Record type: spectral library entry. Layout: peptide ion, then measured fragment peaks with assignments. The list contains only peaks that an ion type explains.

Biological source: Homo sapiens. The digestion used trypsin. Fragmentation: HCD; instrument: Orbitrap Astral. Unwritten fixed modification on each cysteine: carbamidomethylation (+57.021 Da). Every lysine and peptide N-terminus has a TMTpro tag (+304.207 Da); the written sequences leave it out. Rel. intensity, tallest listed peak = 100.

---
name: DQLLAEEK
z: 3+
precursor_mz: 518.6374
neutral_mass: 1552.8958
m_z: [173.091, 185.128, 201.086, 241.082, 259.094, 281.680, 305.213, 420.241, 451.320, 520.303, 548.299, 562.350, 580.360, 633.387, 661.382, 691.392, 709.405, 746.471, 762.431, 774.464, 780.441, 845.513, 974.547]
i: [9, 5, 13, 12, 4, 6, 14, 13, 42, 5, 71, 8, 27, 20, 100, 4, 16, 6, 5, 10, 24, 13, 3]
annotation: ["int(AE-CO)", "int(LA)", "int(AE)", "int(EE-H2O)", "int(EE)", "y2-H2O²⁺", "whole tag", "b1", "y1", "a2", "b2", "y2-H2O", "y2", "a3", "b3", "y3-H2O", "y3", "a4", "y4-H2O", "b4", "y4", "b5", "b6"]
P(correct): 0.99

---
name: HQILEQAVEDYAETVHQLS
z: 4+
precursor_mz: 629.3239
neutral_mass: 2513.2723
m_z: [136.075, 285.671, 305.213, 342.210, 398.754, 442.275, 463.277, 467.227, 484.250, 527.305, 562.822, 570.329, 655.418, 683.416, 734.387, 766.056, 925.543, 1028.504]
i: [93, 37, 16, 73, 97, 26, 55, 15, 22, 100, 98, 37, 16, 18, 22, 18, 30, 17]
annotation: ["imm(Y)", "b2²⁺", "whole tag", "b3²⁺", "b4²⁺", "b1", "b5²⁺", "y4-NH3", "y4", "b6²⁺", "b7²⁺", "b2", "a3", "b3", "b10²⁺", "b17³⁺", "b5", "y18-NH3²⁺"]
P(correct): 0.99